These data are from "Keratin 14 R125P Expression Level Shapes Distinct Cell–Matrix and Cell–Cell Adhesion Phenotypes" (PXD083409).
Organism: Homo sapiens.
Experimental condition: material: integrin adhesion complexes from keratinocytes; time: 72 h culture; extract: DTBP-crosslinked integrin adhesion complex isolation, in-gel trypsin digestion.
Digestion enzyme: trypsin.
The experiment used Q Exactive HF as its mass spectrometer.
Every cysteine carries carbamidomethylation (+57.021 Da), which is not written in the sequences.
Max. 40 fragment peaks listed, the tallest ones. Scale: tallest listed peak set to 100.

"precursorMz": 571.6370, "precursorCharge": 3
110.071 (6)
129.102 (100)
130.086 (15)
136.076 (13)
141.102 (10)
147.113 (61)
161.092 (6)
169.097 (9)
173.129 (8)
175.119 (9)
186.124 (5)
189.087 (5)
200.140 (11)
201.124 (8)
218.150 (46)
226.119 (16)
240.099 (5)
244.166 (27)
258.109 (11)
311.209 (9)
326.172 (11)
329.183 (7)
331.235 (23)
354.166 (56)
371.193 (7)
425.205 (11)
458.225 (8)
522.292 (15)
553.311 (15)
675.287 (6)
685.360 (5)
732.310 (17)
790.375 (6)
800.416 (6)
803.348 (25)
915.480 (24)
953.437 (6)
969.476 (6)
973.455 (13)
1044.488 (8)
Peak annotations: y1 (175.119) | y8 (969.476) | y12(2+) (685.360) | imm H (110.071)
ID: SAGKTSLVEEAEKHAR (60%)
Observed mass: 1711.889 Da